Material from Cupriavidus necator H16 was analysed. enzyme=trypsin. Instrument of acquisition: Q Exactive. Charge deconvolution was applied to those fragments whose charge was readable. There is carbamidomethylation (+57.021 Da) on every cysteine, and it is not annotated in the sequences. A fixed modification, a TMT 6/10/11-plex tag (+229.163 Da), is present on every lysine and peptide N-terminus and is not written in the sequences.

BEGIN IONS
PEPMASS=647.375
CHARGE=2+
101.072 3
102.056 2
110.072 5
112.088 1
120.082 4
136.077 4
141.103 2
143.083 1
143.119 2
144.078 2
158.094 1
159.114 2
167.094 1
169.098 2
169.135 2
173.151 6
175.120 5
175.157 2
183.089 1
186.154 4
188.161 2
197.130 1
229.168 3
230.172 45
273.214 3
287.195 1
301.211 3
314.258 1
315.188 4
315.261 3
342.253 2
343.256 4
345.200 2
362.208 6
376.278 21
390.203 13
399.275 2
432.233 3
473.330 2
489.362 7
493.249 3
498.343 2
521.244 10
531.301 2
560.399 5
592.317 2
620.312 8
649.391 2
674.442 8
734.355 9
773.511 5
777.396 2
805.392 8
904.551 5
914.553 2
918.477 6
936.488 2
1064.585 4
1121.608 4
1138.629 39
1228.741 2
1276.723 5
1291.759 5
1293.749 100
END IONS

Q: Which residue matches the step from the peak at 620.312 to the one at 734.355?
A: Gap of 114.043 observed, consistent with residue mass 114.043 for asparagine (N).

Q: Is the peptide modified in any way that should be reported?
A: No, nothing to report.

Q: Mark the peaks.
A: 1293.749 (precursor), 230.172 (tag ion), 376.278 (y1), 390.203 (b1), 521.244 (b2), 734.355 (b4), 620.312 (b3), 805.392 (b5), 674.442 (y4), 489.362 (y2), 362.208 (a1), 918.477 (b6), 904.551 (y6), 560.399 (y3), 773.511 (y5), 493.249 (a2), 592.317 (a3), 777.396 (a5)

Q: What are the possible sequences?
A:
1) CMVNALK [99%]

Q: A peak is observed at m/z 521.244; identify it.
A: The peak at m/z 521.244 is assigned to b2, which represents the first 2 residues (CM), charge 1+.

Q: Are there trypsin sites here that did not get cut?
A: Count: 0.

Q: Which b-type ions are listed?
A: b1, b2, b3, b4, b5 and b6.